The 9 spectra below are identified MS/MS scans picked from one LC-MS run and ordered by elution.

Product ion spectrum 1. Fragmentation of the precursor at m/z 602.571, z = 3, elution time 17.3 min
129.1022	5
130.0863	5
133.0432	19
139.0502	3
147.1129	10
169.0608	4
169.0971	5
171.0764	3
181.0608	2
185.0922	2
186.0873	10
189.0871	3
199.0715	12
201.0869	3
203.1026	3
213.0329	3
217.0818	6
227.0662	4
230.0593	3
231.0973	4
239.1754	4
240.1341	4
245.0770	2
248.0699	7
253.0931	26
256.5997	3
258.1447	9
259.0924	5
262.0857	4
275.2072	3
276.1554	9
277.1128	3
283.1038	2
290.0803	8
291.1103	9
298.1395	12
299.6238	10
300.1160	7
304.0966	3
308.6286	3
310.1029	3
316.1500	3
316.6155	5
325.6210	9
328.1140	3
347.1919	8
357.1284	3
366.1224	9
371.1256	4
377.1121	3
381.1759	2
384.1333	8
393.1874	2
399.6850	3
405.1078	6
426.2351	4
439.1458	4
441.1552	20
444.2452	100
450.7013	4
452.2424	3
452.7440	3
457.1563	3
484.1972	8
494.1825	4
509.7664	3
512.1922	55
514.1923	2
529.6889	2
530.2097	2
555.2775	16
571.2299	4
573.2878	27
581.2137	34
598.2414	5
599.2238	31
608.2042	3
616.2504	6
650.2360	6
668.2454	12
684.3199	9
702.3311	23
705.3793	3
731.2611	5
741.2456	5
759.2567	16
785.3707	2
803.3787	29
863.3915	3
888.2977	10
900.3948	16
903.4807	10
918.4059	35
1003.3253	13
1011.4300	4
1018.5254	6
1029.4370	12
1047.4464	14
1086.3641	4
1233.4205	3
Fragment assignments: y1 = 147.1129, y2 = 276.1554, y3 = 347.1919, y4 = 444.2452, y5 = 573.2878, y6 = 702.3311, y7 = 803.3787, y8 = 918.4059, y9 = 1047.4464, b2 = 253.0931, b3 = 384.1333, b4 = 441.1552, b5 = 512.1922, b5 2+ = 256.5997, b6 = 599.2238, b6 2+ = 300.1160, b7 = 759.2567, b8 = 888.2977, b9 = 1003.3253, b11 = 1233.4205, y1-H2O = 129.1022, y1-NH3 = 130.0863, y2-H2O = 258.1447, y4-H2O = 426.2351, y5-H2O = 555.2775, y6-H2O = 684.3199, y7-H2O = 785.3707, y7-H2O 2+ = 393.1874, y8-H2O = 900.3948, y8-H2O 2+ = 450.7013, y9-H2O = 1029.4370, b3-H2O = 366.1224, b5-H2O = 494.1825, b6-H2O = 581.2137, b6-H2O 2+ = 291.1103, b7-H2O = 741.2456, b7-H2O 2+ = 371.1256, b10-H2O = 1086.3641, b11-H2O 2+ = 608.2042, a5 = 484.1972, a6 = 571.2299, a7 = 731.2611, internal PA = 169.0971, internal DT-CO = 189.0871, internal DT-H2O = 199.0715, internal AE = 201.0869, internal TE-CO = 203.1026, internal DT = 217.0818, internal ED-H2O = 227.0662, internal SC[Carbamidomethyl]-H2O = 230.0593, internal TE = 231.0973, internal ED = 245.0770, internal SC[Carbamidomethyl] = 248.0699, internal EE = 259.0924, internal C[Carbamidomethyl]E-CO = 262.0857, internal C[Carbamidomethyl]E = 290.0803, internal EPA = 298.1395, internal DMG = 304.0966, internal SC[Carbamidomethyl]E = 377.1121, internal C[Carbamidomethyl]ED = 405.1078, imm C(cam) = 133.0432
Putative peptide: HDMGASC[Carbamidomethyl]EDTEEPAEK
Certainty: secure
Molecular formula: C70H108N20O32S2
Calculated monoisotopic mass: 1804.6880 Da

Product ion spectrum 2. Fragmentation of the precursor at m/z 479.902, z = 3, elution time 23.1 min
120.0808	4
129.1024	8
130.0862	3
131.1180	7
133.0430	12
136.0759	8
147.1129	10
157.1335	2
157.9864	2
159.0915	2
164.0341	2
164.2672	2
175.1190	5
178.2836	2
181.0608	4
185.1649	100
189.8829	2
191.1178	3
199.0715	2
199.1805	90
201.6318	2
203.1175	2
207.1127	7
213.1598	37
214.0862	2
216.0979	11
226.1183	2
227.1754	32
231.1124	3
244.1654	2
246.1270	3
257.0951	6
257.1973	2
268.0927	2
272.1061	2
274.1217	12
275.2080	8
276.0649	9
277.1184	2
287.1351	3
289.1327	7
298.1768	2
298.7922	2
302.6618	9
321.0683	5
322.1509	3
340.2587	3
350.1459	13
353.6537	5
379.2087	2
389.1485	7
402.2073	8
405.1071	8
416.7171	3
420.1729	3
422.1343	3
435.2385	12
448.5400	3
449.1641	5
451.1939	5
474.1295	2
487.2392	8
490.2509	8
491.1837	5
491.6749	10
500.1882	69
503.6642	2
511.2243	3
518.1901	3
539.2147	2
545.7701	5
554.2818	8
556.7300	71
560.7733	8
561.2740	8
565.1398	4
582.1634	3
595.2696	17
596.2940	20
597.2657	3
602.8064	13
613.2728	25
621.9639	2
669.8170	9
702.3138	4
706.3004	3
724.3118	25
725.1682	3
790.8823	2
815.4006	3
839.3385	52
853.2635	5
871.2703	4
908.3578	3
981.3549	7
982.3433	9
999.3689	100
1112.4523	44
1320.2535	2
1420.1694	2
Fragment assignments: y1 = 147.1129, y2 = 275.2080, y3 = 435.2385, y4 = 595.2696, y5 = 724.3118, y6 = 839.3385, y6 2+ = 420.1729, y7 = 999.3689, y7 2+ = 500.1882, y8 = 1112.4523, y8 2+ = 556.7300, y9 2+ = 613.2728, y10 2+ = 669.8170, b2 = 213.1598, y1-H2O = 129.1024, y1-NH3 = 130.0862, y2-H2O = 257.1973, y5-H2O = 706.3004, y5-H2O 2+ = 353.6537, y7-H2O = 981.3549, y7-NH3 = 982.3433, y7-H2O 2+ = 491.1837, y7-NH3 2+ = 491.6749, a2 = 185.1649, internal LI-CO = 199.1805, internal LI = 227.1754, internal LC[Carbamidomethyl]-CO = 246.1270, internal LC[Carbamidomethyl] = 274.1217, internal C[Carbamidomethyl]D = 276.0649, internal C[Carbamidomethyl]K = 289.1327, internal C[Carbamidomethyl]C[Carbamidomethyl] = 321.0683, internal LIL = 340.2587, internal LC[Carbamidomethyl]D = 389.1485, internal C[Carbamidomethyl]DE = 405.1071, internal C[Carbamidomethyl]C[Carbamidomethyl]K = 449.1641, internal LC[Carbamidomethyl]DE = 518.1901, internal C[Carbamidomethyl]DEC[Carbamidomethyl] = 565.1398, imm C(cam) = 133.0430
Putative peptide: VLILC[Carbamidomethyl]DEC[Carbamidomethyl]C[Carbamidomethyl]KK
Certainty: secure
Molecular formula: C59H104N16O19S3
Calculated monoisotopic mass: 1436.6826 Da

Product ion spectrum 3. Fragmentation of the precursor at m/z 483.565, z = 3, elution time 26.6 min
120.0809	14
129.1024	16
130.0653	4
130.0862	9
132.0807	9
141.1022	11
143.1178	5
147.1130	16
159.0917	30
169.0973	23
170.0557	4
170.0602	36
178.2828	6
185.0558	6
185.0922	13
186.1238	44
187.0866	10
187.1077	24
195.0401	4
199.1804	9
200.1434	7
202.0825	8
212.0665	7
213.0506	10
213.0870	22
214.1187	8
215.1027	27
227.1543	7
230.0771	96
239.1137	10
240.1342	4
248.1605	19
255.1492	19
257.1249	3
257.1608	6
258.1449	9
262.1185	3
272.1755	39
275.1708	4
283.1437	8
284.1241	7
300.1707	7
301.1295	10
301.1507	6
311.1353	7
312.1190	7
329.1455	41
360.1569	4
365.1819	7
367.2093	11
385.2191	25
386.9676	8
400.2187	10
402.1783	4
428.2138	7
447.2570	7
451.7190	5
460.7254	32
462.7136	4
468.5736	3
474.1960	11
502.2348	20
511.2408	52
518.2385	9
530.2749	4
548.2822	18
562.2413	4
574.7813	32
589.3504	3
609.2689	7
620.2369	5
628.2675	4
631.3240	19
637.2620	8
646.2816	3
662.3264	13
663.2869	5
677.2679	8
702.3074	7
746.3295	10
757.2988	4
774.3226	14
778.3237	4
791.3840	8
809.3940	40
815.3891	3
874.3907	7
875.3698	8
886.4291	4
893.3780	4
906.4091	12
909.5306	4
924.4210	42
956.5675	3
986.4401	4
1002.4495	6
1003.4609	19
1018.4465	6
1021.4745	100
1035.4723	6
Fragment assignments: y1 = 147.1130, y2 = 248.1605, y3 = 385.2191, y4 = 548.2822, y5 = 662.3264, y6 = 809.3940, y7 = 924.4210, y7 2+ = 462.7136, y8 = 1021.4745, y8 2+ = 511.2408, b2 = 215.1027, b3 = 329.1455, b4 = 428.2138, y1-H2O = 129.1024, y1-NH3 = 130.0862, y3-H2O = 367.2093, y4-H2O = 530.2749, y6-H2O = 791.3840, y7-H2O = 906.4091, y8-H2O = 1003.4609, y8-H2O 2+ = 502.2348, b3-H2O = 311.1353, b3-NH3 = 312.1190, a2 = 187.1077, a3 = 301.1507, a4 = 400.2187, internal PDF = 360.1569, internal YHT = 402.1783, internal PDFN = 474.1960, internal FNYH = 562.2413, internal PDFNY = 637.2620, internal PDFNYH = 774.3226, imm F = 120.0809
Putative peptide: VDNVPDFNYHTK
Certainty: secure
Molecular formula: C65H93N17O21
Calculated monoisotopic mass: 1447.6732 Da

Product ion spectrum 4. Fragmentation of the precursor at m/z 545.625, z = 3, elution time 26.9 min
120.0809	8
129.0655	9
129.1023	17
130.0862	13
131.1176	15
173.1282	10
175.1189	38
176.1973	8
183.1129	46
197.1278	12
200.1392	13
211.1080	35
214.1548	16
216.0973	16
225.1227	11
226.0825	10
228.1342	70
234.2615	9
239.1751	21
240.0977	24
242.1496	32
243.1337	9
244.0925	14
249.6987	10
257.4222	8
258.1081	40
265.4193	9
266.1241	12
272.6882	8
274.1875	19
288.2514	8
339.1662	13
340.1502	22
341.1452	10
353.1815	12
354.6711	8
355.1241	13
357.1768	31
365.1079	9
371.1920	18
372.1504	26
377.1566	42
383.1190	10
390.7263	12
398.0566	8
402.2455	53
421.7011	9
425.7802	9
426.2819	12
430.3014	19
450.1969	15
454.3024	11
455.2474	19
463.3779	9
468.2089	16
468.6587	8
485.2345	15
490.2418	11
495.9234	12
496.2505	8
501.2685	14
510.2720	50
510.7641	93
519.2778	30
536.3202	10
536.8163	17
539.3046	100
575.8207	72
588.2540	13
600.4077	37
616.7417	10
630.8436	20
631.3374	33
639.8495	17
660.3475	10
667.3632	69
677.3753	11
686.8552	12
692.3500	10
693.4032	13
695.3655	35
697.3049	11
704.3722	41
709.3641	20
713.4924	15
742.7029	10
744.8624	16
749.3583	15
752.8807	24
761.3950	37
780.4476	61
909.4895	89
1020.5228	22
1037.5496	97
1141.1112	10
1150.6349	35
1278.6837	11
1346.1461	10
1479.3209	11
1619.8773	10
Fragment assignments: y1 = 175.1189, y2 = 274.1875, y3 = 402.2455, y4 = 539.3046, y5 = 667.3632, y6 = 780.4476, y6 2+ = 390.7263, y7 = 909.4895, y7 2+ = 455.2474, y8 = 1037.5496, y8 2+ = 519.2778, y9 = 1150.6349, y9 2+ = 575.8207, y10 = 1278.6837, y10 2+ = 639.8495, y11 2+ = 704.3722, y12 2+ = 761.3950, b2 = 228.1342, b3 = 357.1768, b4 = 485.2345, y8-NH3 = 1020.5228, y8-H2O 2+ = 510.2720, y8-NH3 2+ = 510.7641, y10-H2O 2+ = 630.8436, y10-NH3 2+ = 631.3374, y11-H2O 2+ = 695.3655, y12-NH3 2+ = 752.8807, b2-NH3 = 211.1080, b3-H2O = 339.1662, b3-NH3 = 340.1502, b4-NH3 = 468.2089, a2 = 200.1392, internal QI-CO = 214.1548, internal NE-CO = 216.0973, internal EL-H2O = 225.1227, internal NE-H2O = 226.0825, internal EQ-H2O = 240.0977, internal QI = 242.1496, internal EL = 243.1337, internal NE = 244.0925, internal EQ = 258.1081, internal QH = 266.1241, internal EQI-H2O = 353.1815, internal EQI = 371.1920, internal NEQ = 372.1504
Putative peptide: LNEQIQELQHQVR
Certainty: secure
Molecular formula: C69H115N23O23
Calculated monoisotopic mass: 1633.8536 Da

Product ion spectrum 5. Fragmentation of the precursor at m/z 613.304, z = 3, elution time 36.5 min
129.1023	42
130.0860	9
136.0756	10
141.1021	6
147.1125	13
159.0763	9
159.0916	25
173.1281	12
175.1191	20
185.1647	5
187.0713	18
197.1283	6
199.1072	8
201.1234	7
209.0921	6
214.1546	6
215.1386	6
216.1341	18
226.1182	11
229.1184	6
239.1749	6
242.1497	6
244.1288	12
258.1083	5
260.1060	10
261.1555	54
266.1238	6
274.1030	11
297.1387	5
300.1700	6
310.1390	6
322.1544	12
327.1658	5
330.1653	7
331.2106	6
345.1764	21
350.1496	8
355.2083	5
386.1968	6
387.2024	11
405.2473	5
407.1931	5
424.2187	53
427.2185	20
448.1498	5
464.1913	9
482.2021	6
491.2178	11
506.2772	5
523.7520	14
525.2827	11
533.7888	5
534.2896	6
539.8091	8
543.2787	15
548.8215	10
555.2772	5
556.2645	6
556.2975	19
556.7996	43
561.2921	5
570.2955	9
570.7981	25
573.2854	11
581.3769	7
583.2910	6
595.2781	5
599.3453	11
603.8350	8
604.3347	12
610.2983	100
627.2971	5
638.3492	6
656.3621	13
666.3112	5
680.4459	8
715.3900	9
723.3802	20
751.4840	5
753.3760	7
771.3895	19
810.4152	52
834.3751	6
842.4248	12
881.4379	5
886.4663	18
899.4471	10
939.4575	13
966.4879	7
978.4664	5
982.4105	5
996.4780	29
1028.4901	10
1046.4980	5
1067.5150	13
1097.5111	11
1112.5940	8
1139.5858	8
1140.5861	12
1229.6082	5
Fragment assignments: y1 = 147.1125, y2 = 261.1555, y3 = 424.2187, y4 = 610.2983, y5 = 723.3802, y6 = 810.4152, y7 = 939.4575, y8 = 996.4780, y9 = 1067.5150, b2 = 216.1341, b3 = 345.1764, b5 = 543.2787, b6 = 656.3621, b7 = 771.3895, b7 2+ = 386.1968, b8 = 842.4248, b9 = 899.4471, b10 = 1028.4901, y1-H2O = 129.1023, y1-NH3 = 130.0860, y2-NH3 = 244.1288, y3-NH3 = 407.1931, y4-NH3 2+ = 297.1387, y8-H2O = 978.4664, b2-NH3 = 199.1072, b3-H2O = 327.1658, b6-H2O = 638.3492, b7-H2O = 753.3760, b9-H2O = 881.4379, b11-H2O = 1097.5111, internal DA-CO = 159.0763, internal SI-CO = 173.1281, internal DA = 187.0713, internal TL-H2O = 197.1283, internal SI = 201.1234, internal TL = 215.1386, internal LD = 229.1184, internal AGE = 258.1083, internal GES = 274.1030, internal IW = 300.1700, internal WY-CO = 322.1544, internal TLD = 330.1653, internal WY = 350.1496, internal SIW = 387.2024, internal PTLD = 427.2185, internal WYN = 464.1913, internal PTLDAG = 555.2772, imm Y = 136.0756, imm W = 159.0916
Putative peptide: SKEPTLDAGESIWYNK
Certainty: secure
Molecular formula: C82H124N20O28
Calculated monoisotopic mass: 1836.8894 Da

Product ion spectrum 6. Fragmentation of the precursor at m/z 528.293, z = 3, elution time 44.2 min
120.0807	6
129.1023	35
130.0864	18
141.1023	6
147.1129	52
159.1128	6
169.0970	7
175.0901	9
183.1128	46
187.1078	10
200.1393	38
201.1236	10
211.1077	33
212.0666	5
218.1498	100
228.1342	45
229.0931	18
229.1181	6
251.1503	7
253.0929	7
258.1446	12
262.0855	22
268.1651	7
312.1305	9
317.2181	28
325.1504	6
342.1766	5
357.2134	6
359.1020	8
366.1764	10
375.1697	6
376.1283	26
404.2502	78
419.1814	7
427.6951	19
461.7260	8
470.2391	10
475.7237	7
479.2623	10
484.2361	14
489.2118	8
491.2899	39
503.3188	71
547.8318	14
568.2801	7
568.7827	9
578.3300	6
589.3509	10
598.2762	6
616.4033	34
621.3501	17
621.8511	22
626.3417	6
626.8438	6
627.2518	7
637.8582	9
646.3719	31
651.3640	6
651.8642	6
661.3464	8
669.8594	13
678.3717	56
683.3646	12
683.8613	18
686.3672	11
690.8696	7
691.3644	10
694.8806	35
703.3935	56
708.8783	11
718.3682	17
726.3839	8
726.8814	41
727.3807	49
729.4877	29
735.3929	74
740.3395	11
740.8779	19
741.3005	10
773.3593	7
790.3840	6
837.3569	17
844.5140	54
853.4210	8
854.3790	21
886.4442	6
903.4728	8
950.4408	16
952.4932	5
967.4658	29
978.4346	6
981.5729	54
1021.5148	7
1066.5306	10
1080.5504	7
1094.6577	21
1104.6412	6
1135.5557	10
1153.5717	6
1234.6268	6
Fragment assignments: y1 = 147.1129, y2 = 218.1498, y3 = 317.2181, y3 2+ = 159.1128, y4 = 404.2502, y5 = 503.3188, y6 = 616.4033, y7 = 729.4877, y8 = 844.5140, y9 = 981.5729, y9 2+ = 491.2899, y10 = 1094.6577, y10 2+ = 547.8318, y11 2+ = 621.3501, y12 2+ = 678.3717, y13 2+ = 735.3929, b2 = 228.1342, b3 = 342.1766, b4 = 489.2118, b7 = 854.3790, b7 2+ = 427.6951, b8 = 967.4658, b8 2+ = 484.2361, b9 = 1080.5504, b12 2+ = 683.3646, y1-H2O = 129.1023, y1-NH3 = 130.0864, y2-NH3 = 201.1236, y11-CH4SO 2+ = 589.3509, y12-CH4SO 2+ = 646.3719, y12-NH3 2+ = 669.8594, y13-CH4SO 2+ = 703.3935, y13-H2O 2+ = 726.3839, y13-NH3 2+ = 726.8814, b2-NH3 = 211.1077, b3-NH3 = 325.1504, b7-CH4SO = 790.3840, b7-NH3 = 837.3569, b7-NH3 2+ = 419.1814, b8-CH4SO = 903.4728, b8-NH3 = 950.4408, b8-NH3 2+ = 475.7237, a2 = 200.1393, internal VS-H2O = 169.0970, internal VS = 187.1078, internal NN = 229.0931, internal DL = 229.1181, internal LH = 251.1503, internal HD = 253.0929, internal SVA = 258.1446, internal NM[Oxidation] = 262.0855, internal VSVA = 357.2134, internal LHD = 366.1764, internal NM[Oxidation]L = 375.1697, internal NNM[Oxidation] = 376.1283, internal LHDL = 479.2623, y11 2+ isotope = 621.8511, b12 2+ isotope = 683.8613, y13-NH3 2+ isotope = 727.3807
Putative peptide: LNNM[Oxidation]LHDLIVSVAK
Certainty: secure
Molecular formula: C69H119N19O21S
Calculated monoisotopic mass: 1581.8549 Da

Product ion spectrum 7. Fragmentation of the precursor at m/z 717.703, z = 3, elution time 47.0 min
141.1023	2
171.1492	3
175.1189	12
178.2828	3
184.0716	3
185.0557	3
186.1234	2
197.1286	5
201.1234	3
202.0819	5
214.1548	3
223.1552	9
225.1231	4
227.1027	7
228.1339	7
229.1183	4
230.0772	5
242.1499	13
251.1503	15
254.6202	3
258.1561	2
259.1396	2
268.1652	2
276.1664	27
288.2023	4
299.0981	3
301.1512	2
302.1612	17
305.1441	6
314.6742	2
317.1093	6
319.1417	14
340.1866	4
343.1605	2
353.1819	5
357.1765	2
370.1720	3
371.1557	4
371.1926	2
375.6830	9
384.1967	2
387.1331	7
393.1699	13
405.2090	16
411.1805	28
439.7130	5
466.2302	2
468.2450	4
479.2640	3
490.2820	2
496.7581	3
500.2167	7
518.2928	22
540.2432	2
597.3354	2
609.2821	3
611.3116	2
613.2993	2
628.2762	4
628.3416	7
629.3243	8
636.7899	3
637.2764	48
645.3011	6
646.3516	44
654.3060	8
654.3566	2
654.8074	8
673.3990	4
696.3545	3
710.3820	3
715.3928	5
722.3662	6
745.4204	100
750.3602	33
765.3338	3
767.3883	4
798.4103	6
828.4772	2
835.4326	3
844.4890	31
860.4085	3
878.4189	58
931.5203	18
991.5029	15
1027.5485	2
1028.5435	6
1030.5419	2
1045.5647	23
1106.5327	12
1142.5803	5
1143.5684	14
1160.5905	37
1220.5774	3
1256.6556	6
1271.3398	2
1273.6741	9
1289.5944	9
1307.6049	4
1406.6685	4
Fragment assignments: y1 = 175.1189, y2 = 276.1664, y3 = 405.2090, y4 = 518.2928, y5 = 646.3516, y6 = 745.4204, y7 = 844.4890, y8 = 931.5203, y9 = 1045.5647, y10 = 1160.5905, y11 = 1273.6741, b2 = 251.1503, b3 = 411.1805, b4 2+ = 254.6202, b5 = 637.2764, b5 2+ = 319.1417, b6 = 750.3602, b6 2+ = 375.6830, b7 = 878.4189, b7 2+ = 439.7130, b8 = 991.5029, b9 = 1106.5327, b10 = 1220.5774, b11 = 1307.6049, b11 2+ = 654.3060, b12 = 1406.6685, y2-H2O = 258.1561, y2-NH3 = 259.1396, y5-H2O = 628.3416, y5-NH3 = 629.3243, y5-H2O 2+ = 314.6742, y9-H2O = 1027.5485, y9-NH3 = 1028.5435, y10-H2O = 1142.5803, y10-NH3 = 1143.5684, y11-NH3 = 1256.6556, b3-H2O = 393.1699, b7-H2O = 860.4085, b11-H2O = 1289.5944, b11-H2O 2+ = 645.3011, a2 = 223.1552, a5 = 609.2821, a6 = 722.3662, internal NS-H2O = 184.0716, internal ID-CO = 201.1234, internal NS = 202.0819, internal LQ-CO = 214.1548, internal PE = 227.1027, internal VQ = 228.1339, internal ID = 229.1183, internal DN = 230.0772, internal LQ = 242.1499, internal DNS-H2O = 299.0981, internal NSV = 301.1512, internal DNS = 317.1093, internal PEL = 340.1866, internal IDN = 343.1605, internal ELQ-H2O = 353.1819, internal QID = 357.1765, internal ELQ = 371.1926, internal C[Carbamidomethyl]PE = 387.1331, internal PELQ = 468.2450, internal LC[Carbamidomethyl]PE = 500.2167, internal PELQID = 696.3545, b11 2+ isotope = 654.8074
Putative peptide: HLC[Carbamidomethyl]PELQIDNSVVQLETR
Certainty: secure
Molecular formula: C91H151N27O31S
Calculated monoisotopic mass: 2150.0790 Da

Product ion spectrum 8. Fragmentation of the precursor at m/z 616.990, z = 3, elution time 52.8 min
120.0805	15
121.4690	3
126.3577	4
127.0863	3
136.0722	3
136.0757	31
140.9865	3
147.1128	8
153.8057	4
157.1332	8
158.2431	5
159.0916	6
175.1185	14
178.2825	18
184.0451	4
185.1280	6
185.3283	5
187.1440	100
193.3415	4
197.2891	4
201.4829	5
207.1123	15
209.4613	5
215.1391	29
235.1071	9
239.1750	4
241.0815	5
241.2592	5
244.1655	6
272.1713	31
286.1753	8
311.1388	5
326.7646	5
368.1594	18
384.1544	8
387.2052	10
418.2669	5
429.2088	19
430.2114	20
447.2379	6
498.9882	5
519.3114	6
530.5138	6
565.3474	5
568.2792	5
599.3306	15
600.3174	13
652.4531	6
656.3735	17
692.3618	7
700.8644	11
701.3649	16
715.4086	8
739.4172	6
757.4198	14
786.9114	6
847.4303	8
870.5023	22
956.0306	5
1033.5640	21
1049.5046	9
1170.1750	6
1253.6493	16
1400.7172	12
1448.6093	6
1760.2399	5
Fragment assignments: y1 = 147.1128, y4 = 418.2669, y5 = 519.3114, y6 = 656.3735, y7 = 757.4198, y8 = 870.5023, y9 = 1033.5640, y11 = 1253.6493, y12 = 1400.7172, y12 2+ = 700.8644, b2 = 215.1391, b3 = 286.1753, a2 = 187.1440, internal LA-CO = 157.1332, internal LA = 185.1280, internal AY-CO = 207.1123, internal AY = 235.1071, internal YF = 311.1388, internal YFG = 368.1594, internal GYY = 384.1544, imm F = 120.0805, imm Y = 136.0757, y12 2+ isotope = 701.3649
Putative peptide: TLAYFGYYLTHTGTLK
Certainty: secure
Molecular formula: C89H129N19O24
Calculated monoisotopic mass: 1847.9458 Da

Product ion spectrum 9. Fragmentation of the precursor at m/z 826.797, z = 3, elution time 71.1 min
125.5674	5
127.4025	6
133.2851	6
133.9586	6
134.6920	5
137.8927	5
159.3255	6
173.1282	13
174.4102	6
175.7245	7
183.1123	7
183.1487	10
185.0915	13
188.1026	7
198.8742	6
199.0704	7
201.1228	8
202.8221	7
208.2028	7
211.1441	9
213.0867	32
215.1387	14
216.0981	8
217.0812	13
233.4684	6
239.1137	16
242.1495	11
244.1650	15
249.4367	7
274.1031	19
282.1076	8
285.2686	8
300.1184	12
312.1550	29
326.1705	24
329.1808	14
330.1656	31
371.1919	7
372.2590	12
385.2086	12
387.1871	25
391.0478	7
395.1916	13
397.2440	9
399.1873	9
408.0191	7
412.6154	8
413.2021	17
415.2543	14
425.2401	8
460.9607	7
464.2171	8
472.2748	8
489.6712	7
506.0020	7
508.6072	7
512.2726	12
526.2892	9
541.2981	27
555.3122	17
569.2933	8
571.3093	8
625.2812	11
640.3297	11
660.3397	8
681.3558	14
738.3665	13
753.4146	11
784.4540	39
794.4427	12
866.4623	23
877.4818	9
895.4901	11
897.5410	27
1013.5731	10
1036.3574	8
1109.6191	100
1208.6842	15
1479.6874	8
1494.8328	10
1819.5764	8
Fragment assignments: y2 = 244.1650, y3 = 372.2590, y7 = 784.4540, y8 = 897.5410, y10 = 1109.6191, y10 2+ = 555.3122, y11 = 1208.6842, b2 = 201.1228, b3 = 330.1656, b5 = 571.3093, b2-H2O = 183.1123, b3-H2O = 312.1550, b4-H2O = 425.2401, b6-H2O = 640.3297, b7-H2O = 753.4146, a2 = 173.1282, internal TGD = 274.1031, internal PDS-H2O = 282.1076, internal PDS = 300.1184, internal PDL = 326.1705, internal IQS = 329.1808, internal EIQ = 371.1919, internal GDIV = 385.2086, internal LTGD = 387.1871, internal LPDS = 413.2021, internal SILT = 415.2543, internal PDSLK = 541.2981, internal PDLPDS = 625.2812
Putative peptide: ISEIQSILTGDIVPDLPDSLKPK
Certainty: probable
Molecular formula: C111H188N26O37
Calculated monoisotopic mass: 2477.3629 Da

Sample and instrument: The enzyme used for digestion was trypsin. The instrument was Q Exactive.